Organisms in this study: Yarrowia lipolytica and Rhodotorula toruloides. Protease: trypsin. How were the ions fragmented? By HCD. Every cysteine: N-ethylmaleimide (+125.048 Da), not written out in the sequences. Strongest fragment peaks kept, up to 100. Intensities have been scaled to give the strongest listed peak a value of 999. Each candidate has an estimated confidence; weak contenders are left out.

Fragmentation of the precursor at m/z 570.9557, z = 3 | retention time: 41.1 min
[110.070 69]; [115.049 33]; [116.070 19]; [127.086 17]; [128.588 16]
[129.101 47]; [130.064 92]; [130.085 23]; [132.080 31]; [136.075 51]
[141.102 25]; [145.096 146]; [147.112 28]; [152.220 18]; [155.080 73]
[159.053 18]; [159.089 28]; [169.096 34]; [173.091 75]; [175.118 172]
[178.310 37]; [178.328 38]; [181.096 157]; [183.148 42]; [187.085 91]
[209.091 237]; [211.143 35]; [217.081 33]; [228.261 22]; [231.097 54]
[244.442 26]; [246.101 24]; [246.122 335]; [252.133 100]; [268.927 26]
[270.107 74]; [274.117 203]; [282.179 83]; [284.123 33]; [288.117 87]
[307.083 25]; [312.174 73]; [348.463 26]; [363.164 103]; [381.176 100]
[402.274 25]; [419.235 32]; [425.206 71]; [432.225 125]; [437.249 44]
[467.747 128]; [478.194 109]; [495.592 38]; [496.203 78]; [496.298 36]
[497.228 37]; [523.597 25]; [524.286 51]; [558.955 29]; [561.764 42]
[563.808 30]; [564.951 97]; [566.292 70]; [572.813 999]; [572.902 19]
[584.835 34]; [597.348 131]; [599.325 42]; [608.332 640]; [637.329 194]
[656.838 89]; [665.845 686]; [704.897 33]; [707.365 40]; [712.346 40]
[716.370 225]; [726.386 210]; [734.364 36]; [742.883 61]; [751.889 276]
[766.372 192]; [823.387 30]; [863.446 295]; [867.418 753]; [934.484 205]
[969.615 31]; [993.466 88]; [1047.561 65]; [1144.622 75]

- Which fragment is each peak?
    175.118 y_1+
  312.174 y_2+
  496.298 y_4+
  597.348 y_5+
  726.386 y_6+
  863.446 y_7+
  432.225 y_7++
  934.484 y_8+
  467.747 y_8++
  1047.561 y_9+
  524.286 y_9++
  1144.622 y_10+
  572.813 y_10++
  608.332 y_11++
  665.845 y_12++
  716.370 y_13++
  751.889 y_14++
  209.091 b_2+
  381.176 b_4+
  496.203 b_5+
  563.808 y_10-H2O++
  599.325 y_11-H2O++
  656.838 y_12-H2O++
  707.365 y_13-H2O++
  742.883 y_14-H2O++
  363.164 b_4-H2O+
  478.194 b_5-H2O+
  181.096 a_2+
  252.133 a_3+
  564.951 precursor-H2O+++
  141.102 int(PA-CO)
  145.096 int(AT-CO)
  155.080 int(AT-H2O)
  169.096 int(PA)
  173.091 int(AT)
  183.148 int(PL-CO)
  211.143 int(PL)
  217.081 int(TD)
  231.097 int(ET)
  270.107 int(ATD-H2O)
  282.179 int(APL)
  284.123 int(DAP)
  288.117 int(ATD)
  110.070 imm. H

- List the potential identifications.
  {"(pyro)-QPATDAPLAHETAIHR": "99%"}

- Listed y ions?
  y1, y2, y4, y5, y6, y7, y8, y9, y10, y11, y12, y13 and y14.

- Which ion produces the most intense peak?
  The signal at m/z 572.813 is annotated y_10++: the last 10 residues (PLAHETAIHR), charge 2+.

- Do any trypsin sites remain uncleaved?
  Zero missed sites.

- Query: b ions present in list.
  b2, b4 and b5.